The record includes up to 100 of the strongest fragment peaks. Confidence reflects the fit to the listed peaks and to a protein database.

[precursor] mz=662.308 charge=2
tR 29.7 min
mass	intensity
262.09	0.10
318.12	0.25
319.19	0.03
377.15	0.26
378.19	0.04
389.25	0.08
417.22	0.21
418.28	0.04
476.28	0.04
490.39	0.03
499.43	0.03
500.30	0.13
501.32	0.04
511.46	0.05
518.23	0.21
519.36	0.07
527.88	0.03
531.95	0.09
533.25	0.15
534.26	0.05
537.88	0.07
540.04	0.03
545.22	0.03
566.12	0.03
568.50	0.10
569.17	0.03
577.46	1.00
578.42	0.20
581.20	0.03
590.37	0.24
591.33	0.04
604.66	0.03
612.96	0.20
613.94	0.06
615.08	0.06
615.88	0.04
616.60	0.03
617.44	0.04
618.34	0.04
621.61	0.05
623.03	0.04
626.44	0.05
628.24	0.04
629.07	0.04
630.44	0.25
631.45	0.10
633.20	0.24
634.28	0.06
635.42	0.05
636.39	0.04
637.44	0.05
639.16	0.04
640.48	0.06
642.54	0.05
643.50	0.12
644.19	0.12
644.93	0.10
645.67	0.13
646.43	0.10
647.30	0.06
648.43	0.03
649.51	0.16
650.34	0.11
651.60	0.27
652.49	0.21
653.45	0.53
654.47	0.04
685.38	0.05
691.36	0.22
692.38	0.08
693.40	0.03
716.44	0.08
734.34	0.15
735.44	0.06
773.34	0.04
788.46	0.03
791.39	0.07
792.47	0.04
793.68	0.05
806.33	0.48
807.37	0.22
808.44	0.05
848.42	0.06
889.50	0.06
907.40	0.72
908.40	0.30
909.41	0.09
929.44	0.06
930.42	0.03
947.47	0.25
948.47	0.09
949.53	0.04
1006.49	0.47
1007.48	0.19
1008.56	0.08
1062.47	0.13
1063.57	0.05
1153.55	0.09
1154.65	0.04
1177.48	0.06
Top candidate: VAM[+15.9949]VTDTGGVDDK (confidence 99%)
Chemical formula: C53H90N14O23S; Intensity explained: 67%; Measured neutral mass: 1322.601 Da; Order taken from the database: none
Peak identities:
262.09  y2
377.15  y3
476.28  y4
533.25  y5
590.37  y6
691.36  y7
806.33  y8
907.40  y9
1006.49  y10
1153.55  y11
577.46  y11²⁺
612.96  y12²⁺
318.12  b3
417.22  b4
518.23  b5
633.20  b6
734.34  b7
791.39  b8
848.42  b9
947.47  b10
1062.47  b11
1177.48  b12
500.30  b5-H2O
773.34  b8-H2O
929.44  b10-H2O
389.25  a4
653.45  parent-H2O²⁺
378.19  y3 M+1
418.28  b4 M+1
501.32  b5-H2O M+1
519.36  b5 M+1
534.26  y5 M+1
591.33  y6 M+1
634.28  b6 M+1
692.38  y7 M+1
735.44  b7 M+1
792.47  b8 M+1
807.37  y8 M+1
908.40  y9 M+1
930.42  b10-H2O M+1
948.47  b10 M+1
1007.48  y10 M+1
1063.57  b11 M+1
1154.65  y11 M+1

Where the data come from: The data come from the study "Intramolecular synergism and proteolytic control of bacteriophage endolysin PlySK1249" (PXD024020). Species in the dataset: Streptococcus agalactiae FSL S3-026 and Streptococcus dysgalactiae subsp. equisimilis SK1249. Enzymatic digestion was performed using trypsin. Fragments were measured at unit resolution, so match them within 0.5 m/z.